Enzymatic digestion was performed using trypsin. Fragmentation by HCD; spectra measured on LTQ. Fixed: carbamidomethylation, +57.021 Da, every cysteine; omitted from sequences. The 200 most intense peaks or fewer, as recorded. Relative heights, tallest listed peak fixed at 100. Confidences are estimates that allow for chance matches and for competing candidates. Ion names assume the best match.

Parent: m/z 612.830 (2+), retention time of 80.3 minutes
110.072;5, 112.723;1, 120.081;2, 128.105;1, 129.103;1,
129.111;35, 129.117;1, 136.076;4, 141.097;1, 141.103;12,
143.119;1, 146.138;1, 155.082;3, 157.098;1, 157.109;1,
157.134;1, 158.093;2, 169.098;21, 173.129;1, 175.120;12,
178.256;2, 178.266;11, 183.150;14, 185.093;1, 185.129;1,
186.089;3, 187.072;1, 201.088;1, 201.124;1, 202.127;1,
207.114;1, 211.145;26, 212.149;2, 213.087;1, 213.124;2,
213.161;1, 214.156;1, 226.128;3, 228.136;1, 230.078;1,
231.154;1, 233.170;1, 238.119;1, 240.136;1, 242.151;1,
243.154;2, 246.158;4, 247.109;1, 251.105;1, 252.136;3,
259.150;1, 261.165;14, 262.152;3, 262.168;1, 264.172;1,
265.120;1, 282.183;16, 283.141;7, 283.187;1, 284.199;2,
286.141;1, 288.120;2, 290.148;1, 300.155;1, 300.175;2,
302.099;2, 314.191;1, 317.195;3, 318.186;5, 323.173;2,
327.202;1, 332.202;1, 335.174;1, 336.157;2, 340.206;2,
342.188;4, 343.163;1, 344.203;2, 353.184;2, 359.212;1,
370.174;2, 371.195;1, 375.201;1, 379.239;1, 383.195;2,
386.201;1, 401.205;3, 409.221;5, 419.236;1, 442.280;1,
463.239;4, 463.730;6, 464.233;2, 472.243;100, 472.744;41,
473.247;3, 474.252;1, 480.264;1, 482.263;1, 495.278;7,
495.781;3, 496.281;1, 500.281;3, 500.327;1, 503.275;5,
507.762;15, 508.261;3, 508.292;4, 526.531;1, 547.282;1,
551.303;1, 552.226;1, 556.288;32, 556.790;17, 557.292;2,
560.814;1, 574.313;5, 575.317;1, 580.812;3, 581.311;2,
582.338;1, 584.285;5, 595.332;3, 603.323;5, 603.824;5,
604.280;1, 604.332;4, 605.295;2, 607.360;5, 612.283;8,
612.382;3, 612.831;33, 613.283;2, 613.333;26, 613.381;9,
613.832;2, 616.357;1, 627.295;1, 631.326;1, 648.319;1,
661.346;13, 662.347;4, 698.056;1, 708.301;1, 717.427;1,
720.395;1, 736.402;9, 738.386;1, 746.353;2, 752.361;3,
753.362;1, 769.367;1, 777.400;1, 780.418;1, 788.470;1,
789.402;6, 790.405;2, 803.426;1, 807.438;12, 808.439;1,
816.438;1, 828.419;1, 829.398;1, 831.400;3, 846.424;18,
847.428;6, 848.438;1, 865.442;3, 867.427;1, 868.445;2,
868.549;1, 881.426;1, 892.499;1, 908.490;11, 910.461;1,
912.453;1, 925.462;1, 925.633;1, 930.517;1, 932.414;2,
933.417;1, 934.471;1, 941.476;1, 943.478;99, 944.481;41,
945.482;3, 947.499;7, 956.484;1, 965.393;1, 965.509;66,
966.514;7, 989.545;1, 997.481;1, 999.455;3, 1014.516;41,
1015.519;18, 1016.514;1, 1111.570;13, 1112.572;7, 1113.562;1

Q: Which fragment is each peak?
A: y1 at 175.120, y2 at 246.158, y3 at 317.195, y4 at 503.275, y5 at 574.313, y6 at 661.346, y7 at 789.402, y8 at 846.424, y9 at 943.478, y9++ at 472.243, y10 at 1014.516, y10++ at 507.762, y11 at 1111.570, y11++ at 556.288, b2 at 211.145, b3 at 282.183, b4 at 379.239, y1-H2O at 157.109, y1-NH3 at 158.093, y7-H2O++ at 386.201, y8-H2O at 828.419, y8-NH3 at 829.398, y9-H2O at 925.462, y9-H2O++ at 463.239, y9-NH3++ at 463.730, y10-NH3 at 997.481, b3-H2O at 264.172, a2 at 183.150, p++ at 612.831, PA-CO internal at 141.103, PG internal at 155.082, PA internal at 169.098, GQ internal at 186.089, PGQ internal at 283.141, PAPG internal at 323.173, PGQS internal at 370.174, PGQSAW internal at 627.295, b2 iso1 at 212.149, b3 iso1 at 283.187, y9-NH3++ iso1 at 464.233, y9++ iso1 at 472.744, y9++ iso2 at 473.247, y10++ iso1 at 508.261, y11++ iso1 at 556.790, y11++ iso2 at 557.292, y5 iso1 at 575.317, p++ iso1 at 613.333, p++ iso2 at 613.832, y6 iso1 at 662.347, y7 iso1 at 790.405, y8 iso1 at 847.428, y8 iso2 at 848.438, y9 iso1 at 944.481, y9 iso2 at 945.482, y10 iso1 at 1015.519, y10 iso2 at 1016.514, y11 iso1 at 1112.572

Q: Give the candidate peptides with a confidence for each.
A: IPAPGQSAWAAR
Confidence: 99%